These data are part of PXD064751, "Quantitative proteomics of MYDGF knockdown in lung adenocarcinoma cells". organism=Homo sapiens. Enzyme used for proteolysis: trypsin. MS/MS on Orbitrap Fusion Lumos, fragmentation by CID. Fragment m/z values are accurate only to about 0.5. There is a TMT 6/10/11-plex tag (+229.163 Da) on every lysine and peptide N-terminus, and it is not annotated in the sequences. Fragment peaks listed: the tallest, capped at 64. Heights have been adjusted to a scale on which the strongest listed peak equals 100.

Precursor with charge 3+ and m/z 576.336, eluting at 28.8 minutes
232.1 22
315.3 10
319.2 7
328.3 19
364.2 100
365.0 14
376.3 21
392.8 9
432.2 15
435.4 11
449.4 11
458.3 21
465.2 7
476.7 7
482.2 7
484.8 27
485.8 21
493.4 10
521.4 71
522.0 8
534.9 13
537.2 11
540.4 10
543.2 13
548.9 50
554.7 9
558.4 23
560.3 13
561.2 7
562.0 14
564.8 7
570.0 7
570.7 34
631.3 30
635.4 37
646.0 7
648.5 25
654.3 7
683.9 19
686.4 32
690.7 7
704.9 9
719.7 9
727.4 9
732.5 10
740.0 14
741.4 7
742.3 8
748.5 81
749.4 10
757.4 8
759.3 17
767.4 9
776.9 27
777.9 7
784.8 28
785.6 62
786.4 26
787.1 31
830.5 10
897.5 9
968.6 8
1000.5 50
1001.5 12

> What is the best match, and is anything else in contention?
1. RLLDGLAQAQAEGR [99%]

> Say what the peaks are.
232.1 -> y2; 364.2 -> b4²⁺; 392.8 -> b5²⁺; 432.2 -> y4; 449.4 -> b6²⁺; 484.8 -> b7²⁺; 543.2 -> y5-NH3; 548.9 -> b8²⁺; 558.4 -> y11²⁺; 560.3 -> y5; 570.7 -> parent-H2O³⁺; 631.3 -> y6; 648.5 -> b10²⁺; 683.9 -> b11²⁺; 727.4 -> b4; 741.4 -> y7-H2O; 742.3 -> y7-NH3; 748.5 -> b12²⁺; 759.3 -> y7; 767.4 -> b5-NH3; 776.9 -> b13²⁺; 830.5 -> y8; 968.6 -> b7; 1000.5 -> y10; 1001.5 -> y10 isotope

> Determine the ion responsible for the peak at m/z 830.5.
The signal at m/z 830.5 corresponds to y8, namely the last 8 residues (AQAQAEGR), charge 1+.

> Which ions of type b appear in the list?
b4, b5, b6, b7, b8, b10, b11, b12 and b13.

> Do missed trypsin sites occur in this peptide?
1, namely after R1.

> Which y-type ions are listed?
y2, y4, y5, y6, y7, y8, y10 and y11.